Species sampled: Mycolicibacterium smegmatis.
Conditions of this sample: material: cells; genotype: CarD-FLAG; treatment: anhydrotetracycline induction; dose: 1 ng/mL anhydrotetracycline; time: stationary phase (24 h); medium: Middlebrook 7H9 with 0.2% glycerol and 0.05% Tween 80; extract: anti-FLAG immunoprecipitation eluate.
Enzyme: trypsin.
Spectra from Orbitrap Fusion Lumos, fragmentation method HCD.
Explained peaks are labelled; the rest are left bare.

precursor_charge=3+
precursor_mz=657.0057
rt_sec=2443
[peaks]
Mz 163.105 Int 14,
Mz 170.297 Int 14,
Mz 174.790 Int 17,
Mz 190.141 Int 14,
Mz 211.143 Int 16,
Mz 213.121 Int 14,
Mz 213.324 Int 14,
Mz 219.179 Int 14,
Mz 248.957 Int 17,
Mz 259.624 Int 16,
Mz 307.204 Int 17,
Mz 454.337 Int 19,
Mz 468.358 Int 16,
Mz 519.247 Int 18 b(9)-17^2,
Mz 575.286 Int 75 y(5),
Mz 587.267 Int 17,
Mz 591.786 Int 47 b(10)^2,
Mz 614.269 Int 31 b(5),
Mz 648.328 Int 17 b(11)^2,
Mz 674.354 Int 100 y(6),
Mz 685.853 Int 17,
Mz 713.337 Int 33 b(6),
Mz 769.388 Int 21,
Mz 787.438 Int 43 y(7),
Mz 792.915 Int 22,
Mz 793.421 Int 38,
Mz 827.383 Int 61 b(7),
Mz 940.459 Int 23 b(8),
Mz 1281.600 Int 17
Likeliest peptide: RNDPMVNINQLVANNTR (0.90)
Modified residues: none | Error: -0.3 ppm | Intensity explained: 57% | Neutral mass: 1967.995 Da